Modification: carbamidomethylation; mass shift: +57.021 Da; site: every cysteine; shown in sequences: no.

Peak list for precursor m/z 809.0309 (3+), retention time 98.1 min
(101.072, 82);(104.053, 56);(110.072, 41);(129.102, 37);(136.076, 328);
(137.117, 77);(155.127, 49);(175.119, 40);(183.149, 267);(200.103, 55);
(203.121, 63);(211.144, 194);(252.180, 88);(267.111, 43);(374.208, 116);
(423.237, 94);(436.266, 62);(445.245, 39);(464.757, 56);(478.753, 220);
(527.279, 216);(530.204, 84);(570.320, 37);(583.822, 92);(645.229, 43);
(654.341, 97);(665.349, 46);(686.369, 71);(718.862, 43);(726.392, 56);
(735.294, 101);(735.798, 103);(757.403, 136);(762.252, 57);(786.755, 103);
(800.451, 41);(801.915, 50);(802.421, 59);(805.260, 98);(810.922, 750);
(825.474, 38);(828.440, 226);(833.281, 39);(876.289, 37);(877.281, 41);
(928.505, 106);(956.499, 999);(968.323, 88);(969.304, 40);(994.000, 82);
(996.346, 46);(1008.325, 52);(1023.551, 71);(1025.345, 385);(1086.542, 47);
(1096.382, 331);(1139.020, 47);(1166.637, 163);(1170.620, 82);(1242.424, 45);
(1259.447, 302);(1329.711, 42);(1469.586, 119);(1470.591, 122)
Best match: MVERGIAAQPLYAGYCN[Deamidated]HENM
Conf.: fairly high, 90%
Other contenders: MVERGIAAQPLYAGYCNHEN[Deamidated]M [very low, 5%]
The doubt is over which residue is modified.
Monoisotopic mass: 2424.0661 Da
Precursor error: +2.0 ppm
Matched intensity: 81%
Cleavages seen: 12 of 20
Source protein: Beta-hexosaminidase subunit beta (HEXB, P07686)
Position in protein: 536-556
Fragment annotation for the first candidate:
(101.072, 82) (Imm-Q);(104.053, 56) (Imm-M);(110.072, 41) (Imm-H);(129.102, 37) (unknown);(136.076, 328) (Imm-Y);
(137.117, 77) (unknown);(155.127, 49) (unknown);(175.119, 40) (unknown);(183.149, 267) (int PL-CO);(200.103, 55) (int AQ);
(203.121, 63) (a2);(211.144, 194) (int PL);(252.180, 88) (unknown);(267.111, 43) (int HE);(374.208, 116) (int PLY);
(423.237, 94) (unknown);(436.266, 62) (unknown);(445.245, 39) (int PLYA);(464.757, 56) (unknown);(478.753, 220) (b9^2);
(527.279, 216) (b10^2);(530.204, 84) (y4);(570.320, 37) (unknown);(583.822, 92) (b11^2);(645.229, 43) (y5);
(654.341, 97) (unknown);(665.349, 46) (b12^2);(686.369, 71) (b6);(718.862, 43) (unknown);(726.392, 56) (unknown);
(735.294, 101) (y12^2);(735.798, 103) (y12^2 iso1);(757.403, 136) (b7);(762.252, 57) (unknown);(786.755, 103) (unknown);
(800.451, 41) (a8);(801.915, 50) (b15-H2O^2);(802.421, 59) (b15-H2O^2 iso1);(805.260, 98) (y6);(810.922, 750) (b15^2);
(825.474, 38) (unknown);(828.440, 226) (b8);(833.281, 39) (unknown);(876.289, 37) (unknown);(877.281, 41) (unknown);
(928.505, 106) (a9);(956.499, 999) (b9);(968.323, 88) (y7);(969.304, 40) (unknown);(994.000, 82) (unknown);
(996.346, 46) (unknown);(1008.325, 52) (y8-NH3);(1023.551, 71) (unknown);(1025.345, 385) (y8);(1086.542, 47) (unknown);
(1096.382, 331) (y9);(1139.020, 47) (unknown);(1166.637, 163) (b11);(1170.620, 82) (unknown);(1242.424, 45) (y10-NH3);
(1259.447, 302) (y10);(1329.711, 42) (b12);(1469.586, 119) (y12);(1470.591, 122) (y12 iso1)

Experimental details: The biological material was derived from Homo sapiens. Experimental condition: material: prostate tissue, FFPE radical prostatectomy; extract: whole cell protein extract, FASP digest; method: super-SILAC spike-in, SAX fractionation, Q Exactive. Fragmentation technique: HCD.